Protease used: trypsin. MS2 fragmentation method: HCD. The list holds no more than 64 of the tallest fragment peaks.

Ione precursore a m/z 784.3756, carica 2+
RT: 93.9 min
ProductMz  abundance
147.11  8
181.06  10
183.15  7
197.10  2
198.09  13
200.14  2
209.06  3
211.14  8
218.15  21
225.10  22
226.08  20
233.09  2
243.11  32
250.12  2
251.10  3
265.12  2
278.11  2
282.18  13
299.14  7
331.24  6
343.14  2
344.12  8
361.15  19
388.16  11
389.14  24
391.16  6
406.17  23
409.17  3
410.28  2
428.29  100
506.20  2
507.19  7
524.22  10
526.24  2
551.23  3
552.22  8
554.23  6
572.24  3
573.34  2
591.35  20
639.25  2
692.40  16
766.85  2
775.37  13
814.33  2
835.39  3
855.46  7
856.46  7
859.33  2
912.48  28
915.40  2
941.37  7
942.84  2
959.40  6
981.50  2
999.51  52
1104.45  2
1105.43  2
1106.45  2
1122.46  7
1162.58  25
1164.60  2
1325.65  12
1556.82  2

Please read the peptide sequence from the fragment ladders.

In neutral form, the 2+ precursor at m/z 784.3756 has a mass of 1566.737 Da.

The y ladder begins at 19.018 (water plus a proton) and is read from the C-terminus:
y1 147.11: +128.09 = K
y2 218.15: +71.04 = A
y3 331.24: +113.09 = L/I
y4 428.29: +97.05 = P
y5 591.35: +163.06 = Y
y6 692.40: +101.05 = T
y7 855.46: +163.06 = Y
y8 912.48: +57.02 = G
y9 999.51: +87.03 = S
y10 1162.58: +163.07 = Y
y11 1325.65: +163.07 = Y
From: last y ion; to: whole peptide (MH+); difference: 242.09 = a gap that may be N + Q (this step gives no order)

b ladder, read from the N-terminal end, beginning with a proton (1.007):
b2 243.11: +242.10 = a gap that may be N + Q (this step gives no order)
b3 406.17: +163.06 = Y

Combined: {242.10}YYSGYTYPLAK. These steps give only the mass of each gap. L is written for L/I.

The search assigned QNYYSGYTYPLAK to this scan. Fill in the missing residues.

- QN: calculated 242.102, observed 242.10
Calculated mass 1566.735 Da; observed 1566.737 Da.

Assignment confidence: confident, 99%
Peak annotations: 428.29 is y4; 999.51 is y9; 243.11 is b2; 912.48 is y8; 1162.58 is y10; 389.14 is b3-NH3; 406.17 is b3; 225.10 is b2-H2O; 218.15 is y2; 591.35 is y5; 226.08 is b2-NH3; 692.40 is y6; 775.37 is precursor-H2O²⁺; 282.18 is int. PLA; 1325.65 is y11; 388.16 is b3-H2O; 552.22 is b4-NH3; 147.11 is y1; 211.14 is int. PL; 1122.46 is b9-H2O; 856.46 is y7 13C; 183.15 is int. PL-CO; 855.46 is y7; 331.24 is y3; 959.40 is b8-H2O; 251.10 is int. YS; 409.17 is int. SGYT; 551.23 is b4-H2O; 410.28 is y4-H2O; 250.12 is int. NY-CO; 278.11 is int. NY; 639.25 is b5-NH3; 981.50 is y9-H2O; 859.33 is b7-NH3; 265.12 is int. YT; 233.09 is int. YS-H2O; 200.14 is y2-H2O